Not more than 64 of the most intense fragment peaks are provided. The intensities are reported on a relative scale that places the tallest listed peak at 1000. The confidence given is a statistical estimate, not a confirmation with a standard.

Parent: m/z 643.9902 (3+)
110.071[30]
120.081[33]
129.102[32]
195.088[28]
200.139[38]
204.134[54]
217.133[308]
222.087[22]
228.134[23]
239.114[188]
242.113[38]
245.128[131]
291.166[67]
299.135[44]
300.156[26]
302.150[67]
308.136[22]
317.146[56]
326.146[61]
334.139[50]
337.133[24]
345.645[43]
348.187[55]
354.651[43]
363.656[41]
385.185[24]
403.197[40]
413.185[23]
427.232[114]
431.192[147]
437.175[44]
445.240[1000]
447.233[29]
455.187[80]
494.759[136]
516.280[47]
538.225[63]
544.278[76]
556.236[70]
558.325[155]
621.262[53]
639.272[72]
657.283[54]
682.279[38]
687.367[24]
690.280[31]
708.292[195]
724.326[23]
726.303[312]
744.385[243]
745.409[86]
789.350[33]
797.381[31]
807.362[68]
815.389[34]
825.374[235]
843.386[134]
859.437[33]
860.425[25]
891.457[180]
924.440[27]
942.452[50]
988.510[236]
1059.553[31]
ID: THSETTSVVPFGELPGSGK
Confidence in the match: very high
Close rivals: none
Mods: none; Error: +0.4 ppm; Observed mass: 1928.949 Da
Explained peaks:
110.071[30] (imm. H)
120.081[33] (imm. F)
129.102[32] (y1-18)
195.088[28] (?)
200.139[38] (?)
204.134[54] (y2)
217.133[308] (int. PF-28)
222.087[22] (?)
228.134[23] (?)
239.114[188] (b2)
242.113[38] (int. PGS)
245.128[131] (int. PF)
291.166[67] (y3)
299.135[44] (int. PGSG)
300.156[26] (int. GEL)
302.150[67] (int. PFG)
308.136[22] (b3-18)
317.146[56] (?)
326.146[61] (b3)
334.139[50] (int. FGE)
337.133[24] (?)
345.645[43] (?)
348.187[55] (y4)
354.651[43] (?)
363.656[41] (b7-18(2+))
385.185[24] (?)
403.197[40] (?)
413.185[23] (?)
427.232[114] (y5-18)
431.192[147] (int. PFGE)
437.175[44] (b4-18)
445.240[1000] (y5)
447.233[29] (?)
455.187[80] (b4)
494.759[136] (y10(2+))
516.280[47] (?)
538.225[63] (b5-18)
544.278[76] (int. PFGEL)
556.236[70] (b5)
558.325[155] (y6)
621.262[53] (?)
639.272[72] (b6-18)
657.283[54] (b6)
682.279[38] (?)
687.367[24] (y7)
690.280[31] (?)
708.292[195] (?)
724.326[23] (?)
726.303[312] (b7-18)
744.385[243] (y8)
745.409[86] (?)
789.350[33] (?)
797.381[31] (?)
807.362[68] (?)
815.389[34] (a8)
825.374[235] (b8-18)
843.386[134] (b8)
859.437[33] (?)
860.425[25] (?)
891.457[180] (y9)
924.440[27] (b9-18)
942.452[50] (b9)
988.510[236] (y10)
1059.553[31] (?)

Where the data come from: Recorded for this sample: run type: standard. Ions fragmented via HCD. Sample: chemically synthesised peptides.